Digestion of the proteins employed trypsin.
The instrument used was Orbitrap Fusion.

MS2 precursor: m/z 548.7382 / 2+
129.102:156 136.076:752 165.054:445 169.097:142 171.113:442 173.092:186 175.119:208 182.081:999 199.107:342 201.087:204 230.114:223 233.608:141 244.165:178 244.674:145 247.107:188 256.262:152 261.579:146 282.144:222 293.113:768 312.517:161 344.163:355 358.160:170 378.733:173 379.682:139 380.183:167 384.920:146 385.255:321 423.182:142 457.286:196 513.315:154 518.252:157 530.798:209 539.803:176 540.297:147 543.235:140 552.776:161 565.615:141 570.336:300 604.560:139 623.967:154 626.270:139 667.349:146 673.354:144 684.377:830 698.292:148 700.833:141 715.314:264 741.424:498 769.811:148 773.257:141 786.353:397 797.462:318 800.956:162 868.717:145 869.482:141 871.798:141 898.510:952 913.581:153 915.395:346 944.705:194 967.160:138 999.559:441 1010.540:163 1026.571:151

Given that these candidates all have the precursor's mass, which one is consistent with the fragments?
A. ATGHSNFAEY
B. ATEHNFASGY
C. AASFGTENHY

A fits best.

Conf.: 0.99
Peak assignments: 136.076 = immonium Y | 173.092 = b2 | 182.081 = y1 | 230.114 = b3 | 293.113 = y2-H2O | 358.160 = b7^2 | 698.292 = b7-NH3 | 715.314 = b7 | 786.353 = b8 | 915.395 = b9